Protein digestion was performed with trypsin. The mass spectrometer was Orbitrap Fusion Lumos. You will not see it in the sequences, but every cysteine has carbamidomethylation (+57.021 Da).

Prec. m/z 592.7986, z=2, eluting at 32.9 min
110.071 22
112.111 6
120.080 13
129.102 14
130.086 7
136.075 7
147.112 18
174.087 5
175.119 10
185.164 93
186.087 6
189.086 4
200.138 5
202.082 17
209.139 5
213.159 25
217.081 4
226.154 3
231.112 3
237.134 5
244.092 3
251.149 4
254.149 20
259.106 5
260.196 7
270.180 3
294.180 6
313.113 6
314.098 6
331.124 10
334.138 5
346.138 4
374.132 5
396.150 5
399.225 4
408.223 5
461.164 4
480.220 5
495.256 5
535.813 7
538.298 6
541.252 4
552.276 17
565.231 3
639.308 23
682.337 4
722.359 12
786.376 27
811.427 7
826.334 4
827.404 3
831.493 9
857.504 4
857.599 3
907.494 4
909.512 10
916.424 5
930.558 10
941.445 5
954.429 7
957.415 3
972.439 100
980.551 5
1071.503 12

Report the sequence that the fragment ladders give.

Neutral precursor mass: 1183.583 Da, from m/z 592.7986 at charge 2+.

Series: y; read from: C-terminus; start: water plus a proton (19.018):
y1 147.112: +128.094 = K
y2 294.180: +147.068 = F
y3 408.223: +114.043 = N
y4 495.256: +87.033 = S
y5 552.276: +57.020 = G
y6 639.308: +87.032 = S
y7 786.376: +147.068 = F
y(n) 972.439: +186.063 = a gap (could be W, or A + D, or E + G, in either order)
y(n) 1071.503: +99.064 = V
From the last y ion to the intact peptide (MH+): 113.09 = L/I

b series | from N-terminus | start H+ (1.007):
b2 213.159: +212.152 = a gap (could be L/I + V, in either order)
b3 270.180: +57.021 = G
b4 399.225: +129.045 = E

The spectrum matches LVGEFSGSNFK, whose calculated mass is 1183.587 Da. The mass differences alone cannot distinguish L from I.

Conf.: secure
Fragment ions: 120.080 -> imm F, 129.102 -> y1-H2O+, 130.086 -> y1-NH3+, 147.112 -> y1+, 174.087 -> internal SN-CO, 185.164 -> a2+, 202.082 -> internal SN, 213.159 -> b2+, 270.180 -> b3+, 294.180 -> y2+, 334.138 -> internal GEF, 399.225 -> b4+, 408.223 -> y3+, 495.256 -> y4+, 552.276 -> y5+, 639.308 -> y6+, 786.376 -> y7+, 954.429 -> y9-H2O+, 972.439 -> y9+, 1071.503 -> y10+